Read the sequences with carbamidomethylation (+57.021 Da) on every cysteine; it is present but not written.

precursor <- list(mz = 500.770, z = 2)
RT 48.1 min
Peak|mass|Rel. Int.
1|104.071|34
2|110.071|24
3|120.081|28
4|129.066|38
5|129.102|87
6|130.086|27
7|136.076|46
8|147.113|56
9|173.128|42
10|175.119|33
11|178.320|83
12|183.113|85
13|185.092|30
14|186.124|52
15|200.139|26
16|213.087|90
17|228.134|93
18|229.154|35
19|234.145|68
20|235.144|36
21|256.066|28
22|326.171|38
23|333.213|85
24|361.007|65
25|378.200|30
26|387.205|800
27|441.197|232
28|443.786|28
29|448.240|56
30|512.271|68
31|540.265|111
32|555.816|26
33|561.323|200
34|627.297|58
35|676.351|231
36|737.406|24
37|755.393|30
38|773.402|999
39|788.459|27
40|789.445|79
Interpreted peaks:
- y1, 147.113
- y2, 234.145
- y3, 333.213
- y4, 448.240
- y5, 561.323
- y6, 676.351
- y7, 773.402
- y7++, 387.205
- b2, 129.066
- b3, 228.134
- y1-H2O, 129.102
- y1-NH3, 130.086
- y7-H2O, 755.393
- y7-H2O++, 378.200
- a3, 200.139
- int(PD-CO), 185.092
- int(PD), 213.087
- int(PDL), 326.171
- int(PDLD), 441.197
- int(PDLDV), 540.265
- int(PDLDVS), 627.297
Call: AGVPDLDVSK
Posterior probability: 99%
Modifications: none
Elemental formula: C43H73N11O16
Calculated mass: 999.5237 Da
Matched intensity: 80%
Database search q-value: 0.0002
Residues whose order the peaks leave open: A1-G2

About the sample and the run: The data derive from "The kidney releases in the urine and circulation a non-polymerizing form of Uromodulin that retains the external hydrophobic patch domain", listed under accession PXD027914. Experimental condition: organism: Homo sapiens; method: Orbitrap Fusion Lumos, trypsin digest, EThcD. Digest: trypsin. For these spectra the fragmentation method was HCD.